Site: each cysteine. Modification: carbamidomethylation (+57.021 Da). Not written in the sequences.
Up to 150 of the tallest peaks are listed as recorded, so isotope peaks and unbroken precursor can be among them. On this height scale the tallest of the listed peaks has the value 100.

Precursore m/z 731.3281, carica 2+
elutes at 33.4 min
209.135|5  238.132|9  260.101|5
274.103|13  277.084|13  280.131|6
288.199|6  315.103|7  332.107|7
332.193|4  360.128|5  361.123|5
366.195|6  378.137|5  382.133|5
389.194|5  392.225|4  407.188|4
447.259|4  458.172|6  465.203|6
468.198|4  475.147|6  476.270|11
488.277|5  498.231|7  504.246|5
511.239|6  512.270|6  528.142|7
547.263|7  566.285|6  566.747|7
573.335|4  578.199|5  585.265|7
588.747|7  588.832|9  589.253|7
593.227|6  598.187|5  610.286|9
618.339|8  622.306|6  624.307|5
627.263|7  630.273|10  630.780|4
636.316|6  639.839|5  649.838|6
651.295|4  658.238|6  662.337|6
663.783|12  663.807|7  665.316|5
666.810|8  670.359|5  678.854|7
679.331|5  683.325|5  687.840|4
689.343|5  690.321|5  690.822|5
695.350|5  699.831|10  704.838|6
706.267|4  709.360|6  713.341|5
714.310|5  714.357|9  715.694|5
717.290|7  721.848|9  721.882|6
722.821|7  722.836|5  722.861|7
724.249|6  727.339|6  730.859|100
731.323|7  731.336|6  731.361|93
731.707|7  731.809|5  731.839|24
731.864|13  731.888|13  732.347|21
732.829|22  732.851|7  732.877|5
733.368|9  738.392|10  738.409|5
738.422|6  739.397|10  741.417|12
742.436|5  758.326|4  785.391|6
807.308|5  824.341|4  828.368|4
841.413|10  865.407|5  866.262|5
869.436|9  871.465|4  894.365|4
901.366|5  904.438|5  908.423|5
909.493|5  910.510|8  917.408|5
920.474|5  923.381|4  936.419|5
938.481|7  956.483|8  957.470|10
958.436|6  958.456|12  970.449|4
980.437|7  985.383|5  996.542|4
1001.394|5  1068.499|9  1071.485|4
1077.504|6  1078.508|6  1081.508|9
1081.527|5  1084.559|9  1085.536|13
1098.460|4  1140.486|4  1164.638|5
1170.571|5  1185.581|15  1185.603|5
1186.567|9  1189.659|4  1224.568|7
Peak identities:
476.270 → y4
738.409 → y6
869.436 → y7
956.483 → y8
1185.581 → y10
277.084 → b2
378.137 → b3
593.227 → b5
938.481 → y8-H2O
360.128 → b3-H2O
706.267 → b6-H2O
722.821 → precursor-NH3^2+
731.336 → precursor^2+
Interpretation: M[Oxidation]ETQSMYVSELK
How sure: 0.90
Runners-up: none
Modifications: oxidation on M1
Chemical formula: C61H100N14O23S2
Precursor error: -7.6 ppm
Cleavages seen: 6 of 11
Protein match: TNF receptor-associated factor 6 (TRAF6, Q9Y4K3)
Location: 320-331

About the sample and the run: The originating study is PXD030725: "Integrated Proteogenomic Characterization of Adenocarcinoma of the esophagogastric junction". The sample material stems from Homo sapiens. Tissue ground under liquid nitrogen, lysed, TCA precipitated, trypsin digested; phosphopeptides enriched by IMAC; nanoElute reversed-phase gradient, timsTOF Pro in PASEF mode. Sample conditions: material: esophagogastric junction tissue. The protein sample was treated with trypsin for digestion.